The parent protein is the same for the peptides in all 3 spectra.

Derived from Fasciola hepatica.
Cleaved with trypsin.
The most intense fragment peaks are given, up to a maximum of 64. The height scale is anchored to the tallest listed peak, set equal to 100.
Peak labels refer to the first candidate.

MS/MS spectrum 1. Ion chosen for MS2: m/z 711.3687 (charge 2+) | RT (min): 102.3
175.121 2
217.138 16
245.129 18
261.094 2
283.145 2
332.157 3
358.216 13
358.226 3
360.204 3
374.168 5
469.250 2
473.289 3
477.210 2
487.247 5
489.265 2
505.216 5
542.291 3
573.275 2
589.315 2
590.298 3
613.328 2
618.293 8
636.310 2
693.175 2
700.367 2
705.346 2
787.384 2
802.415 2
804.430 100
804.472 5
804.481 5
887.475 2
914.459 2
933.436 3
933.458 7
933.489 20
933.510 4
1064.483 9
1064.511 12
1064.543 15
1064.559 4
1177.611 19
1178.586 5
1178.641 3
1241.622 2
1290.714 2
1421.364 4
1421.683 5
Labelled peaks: 175.121 is y1 +R, 360.204 is y3 +NA, 473.289 is y4 +I, 804.430 is y7 +PAY, 933.489 is y8 +E, 1064.511 is y9 +M, 1177.611 is y10 +L, 589.315 is y10^2, 1290.714 is y11 +L, 245.129 is b2 +ML, 358.216 is b3 +L, 489.265 is b4 +M, 618.293 is b5 +E, 217.138 is a2, 261.094 is ME internal
Peptide matches:
#1 MLLMEPAYINAR | 0.99

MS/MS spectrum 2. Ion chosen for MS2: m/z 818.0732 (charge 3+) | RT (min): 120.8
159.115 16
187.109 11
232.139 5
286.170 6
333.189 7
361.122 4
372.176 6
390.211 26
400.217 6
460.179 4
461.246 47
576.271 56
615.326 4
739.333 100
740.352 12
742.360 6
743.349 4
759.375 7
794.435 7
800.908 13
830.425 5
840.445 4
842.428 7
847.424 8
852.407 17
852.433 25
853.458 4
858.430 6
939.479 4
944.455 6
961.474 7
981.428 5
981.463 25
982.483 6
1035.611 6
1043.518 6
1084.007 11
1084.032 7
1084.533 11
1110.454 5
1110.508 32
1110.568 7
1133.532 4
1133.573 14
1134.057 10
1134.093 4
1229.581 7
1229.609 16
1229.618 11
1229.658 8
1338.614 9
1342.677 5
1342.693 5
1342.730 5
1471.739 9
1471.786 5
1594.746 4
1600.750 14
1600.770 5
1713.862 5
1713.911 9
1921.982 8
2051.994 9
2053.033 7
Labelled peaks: 232.139 is y2 +GR, 333.189 is y3 +T, 390.211 is y4 +G, 461.246 is y5 +A, 576.271 is y6 +D, 739.333 is y7 +Y, 852.433 is y8 +L, 981.463 is y9 +E, 1110.508 is y10 +E, 1338.614 is y12 +DI, 1594.746 is y14 +QK, 847.424 is y15^2 +V, 1921.982 is y17 +DL, 961.474 is y17^2, 1084.032 is y19^2 +NM, 1133.573 is y20^2 +V, 187.109 is b2 +SV, 400.217 is b4 +VN, 759.375 is b7 +MDL, 858.430 is b8 +V, 1229.618 is b11 +QKD, 1342.693 is b12 +I, 1471.739 is b13 +E, 1600.770 is b14 +E, 800.908 is b14^2, 1713.862 is b15 +L, 840.445 is b8-H2O, 159.115 is a2, 372.176 is IEE internal, 1084.533 is y19^2 isotope
Peptide matches:
#1 SVVNMDLVQKDIEELYDAGTGR | 0.99

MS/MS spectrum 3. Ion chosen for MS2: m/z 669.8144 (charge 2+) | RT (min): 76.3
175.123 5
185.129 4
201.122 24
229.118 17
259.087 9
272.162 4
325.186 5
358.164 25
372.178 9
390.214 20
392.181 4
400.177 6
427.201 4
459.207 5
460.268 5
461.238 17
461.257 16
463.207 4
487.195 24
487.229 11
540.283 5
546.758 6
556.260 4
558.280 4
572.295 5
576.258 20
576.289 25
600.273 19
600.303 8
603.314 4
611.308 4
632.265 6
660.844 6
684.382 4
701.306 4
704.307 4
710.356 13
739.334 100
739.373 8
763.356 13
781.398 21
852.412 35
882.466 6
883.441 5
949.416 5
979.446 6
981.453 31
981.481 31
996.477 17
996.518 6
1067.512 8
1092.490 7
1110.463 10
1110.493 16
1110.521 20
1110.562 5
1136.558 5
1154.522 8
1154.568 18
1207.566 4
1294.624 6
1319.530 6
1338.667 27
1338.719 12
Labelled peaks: 390.214 is y4, 461.238 is y5 +A, 739.334 is y7 +YD, 852.412 is y8 +L, 981.453 is y9 +E, 1110.493 is y10 +E, 229.118 is b2 +DI, 358.164 is b3 +E, 487.195 is b4 +E, 763.356 is b6 +LY, 949.416 is b8 +DA, 1092.490 is y10-H2O, 546.758 is y10-H2O^2, 201.122 is a2, 459.207 is a4, 372.178 is IEE internal, 392.181 is LYD internal
Peptide matches:
#1 DIEELYDAGTGR | 0.99

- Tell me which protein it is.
  Annexin (D915_000997, A0A4E0S3V8).

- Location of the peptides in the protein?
  MLLMEPAYINAR (96-107), SVVNMDLVQKDIEELYDAGTGR (200-221), DIEELYDAGTGR (210-221).

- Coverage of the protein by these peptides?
  The covered part amounts to 34 of 356 residues (10%).